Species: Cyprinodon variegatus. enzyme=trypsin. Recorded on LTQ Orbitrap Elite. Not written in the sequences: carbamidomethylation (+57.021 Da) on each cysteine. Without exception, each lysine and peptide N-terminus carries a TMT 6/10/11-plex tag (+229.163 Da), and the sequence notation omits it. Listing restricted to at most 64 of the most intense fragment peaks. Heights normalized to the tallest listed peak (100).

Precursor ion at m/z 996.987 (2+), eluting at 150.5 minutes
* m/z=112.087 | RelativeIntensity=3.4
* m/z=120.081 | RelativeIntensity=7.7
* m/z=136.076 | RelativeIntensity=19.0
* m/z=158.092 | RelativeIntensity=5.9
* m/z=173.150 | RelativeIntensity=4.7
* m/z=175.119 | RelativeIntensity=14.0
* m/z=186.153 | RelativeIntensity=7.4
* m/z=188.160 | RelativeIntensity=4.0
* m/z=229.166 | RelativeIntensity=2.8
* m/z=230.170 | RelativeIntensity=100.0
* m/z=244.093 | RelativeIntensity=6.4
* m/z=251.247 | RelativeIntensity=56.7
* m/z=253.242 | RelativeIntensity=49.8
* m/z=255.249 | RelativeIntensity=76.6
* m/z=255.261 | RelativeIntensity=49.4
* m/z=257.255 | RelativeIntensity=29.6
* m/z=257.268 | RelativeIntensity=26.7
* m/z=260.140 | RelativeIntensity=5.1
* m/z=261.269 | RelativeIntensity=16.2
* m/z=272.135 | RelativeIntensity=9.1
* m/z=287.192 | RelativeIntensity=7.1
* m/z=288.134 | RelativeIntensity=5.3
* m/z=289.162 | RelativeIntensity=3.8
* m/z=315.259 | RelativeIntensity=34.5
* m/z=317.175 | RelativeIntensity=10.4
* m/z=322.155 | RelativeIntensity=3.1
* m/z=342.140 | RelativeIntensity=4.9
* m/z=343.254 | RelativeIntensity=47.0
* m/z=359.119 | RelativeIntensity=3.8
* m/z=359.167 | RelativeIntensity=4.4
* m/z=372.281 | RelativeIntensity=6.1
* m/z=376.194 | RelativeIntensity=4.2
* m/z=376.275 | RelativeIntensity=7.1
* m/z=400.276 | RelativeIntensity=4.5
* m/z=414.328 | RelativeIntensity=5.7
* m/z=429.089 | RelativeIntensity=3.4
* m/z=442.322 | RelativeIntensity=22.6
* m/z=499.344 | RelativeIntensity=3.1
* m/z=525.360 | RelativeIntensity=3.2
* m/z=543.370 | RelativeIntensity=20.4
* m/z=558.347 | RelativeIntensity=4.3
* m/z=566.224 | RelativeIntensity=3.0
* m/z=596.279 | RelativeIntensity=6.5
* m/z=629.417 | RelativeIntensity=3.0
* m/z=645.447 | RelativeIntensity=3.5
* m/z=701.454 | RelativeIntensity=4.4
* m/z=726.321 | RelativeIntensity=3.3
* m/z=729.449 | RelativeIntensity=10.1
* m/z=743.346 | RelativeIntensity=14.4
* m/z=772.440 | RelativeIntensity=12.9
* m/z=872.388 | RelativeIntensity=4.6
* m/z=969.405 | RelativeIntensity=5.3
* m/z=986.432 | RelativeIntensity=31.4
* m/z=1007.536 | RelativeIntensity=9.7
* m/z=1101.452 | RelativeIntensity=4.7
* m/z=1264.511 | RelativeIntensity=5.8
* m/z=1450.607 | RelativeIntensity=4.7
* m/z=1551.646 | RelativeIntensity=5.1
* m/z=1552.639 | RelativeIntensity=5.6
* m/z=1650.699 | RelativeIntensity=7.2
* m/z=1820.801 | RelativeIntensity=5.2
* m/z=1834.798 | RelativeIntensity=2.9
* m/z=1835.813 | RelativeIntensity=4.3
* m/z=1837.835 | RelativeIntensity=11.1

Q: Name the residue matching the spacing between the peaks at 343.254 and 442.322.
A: The gap equals 99.068 and corresponds to valine (V), which has a residue mass of 99.068.

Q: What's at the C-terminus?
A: Arginine [R].

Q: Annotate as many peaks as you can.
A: [(175.119, "y1 +R"), (289.162, "y2 +N"), (376.194, "y3 +S"), (596.279, "y5 +GY"), (743.346, "y6 +F"), (872.388, "y7 +E"), (986.432, "y8 +N"), (1101.452, "y9 +D"), (1264.511, "y10 +Y"), (1450.607, "y11 +W"), (1551.646, "y12 +T"), (343.254, "b1 +L"), (442.322, "b2 +V"), (543.370, "b3 +T"), (729.449, "b4 +W"), (1007.536, "b6 +YD"), (158.092, "y1-NH3"), (272.135, "y2-NH3"), (359.167, "y3-NH3"), (726.321, "y6-NH3"), (969.405, "y8-NH3"), (525.360, "b3-H2O"), (315.259, "a1"), (414.328, "a2"), (701.454, "a4"), (359.119, "internal DNE"), (566.224, "internal TWYD"), (112.087, "immonium R-NH3"), (120.081, "immonium F"), (136.076, "immonium Y"), (230.170, "tag ion"), (1552.639, "y12 M+1")]

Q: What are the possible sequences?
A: LVTWYDNEFGYSNR (near certain)

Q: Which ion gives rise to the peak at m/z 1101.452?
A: Identity of m/z 1101.452: y9 - the last 9 residues (DNEFGYSNR), charge 1+.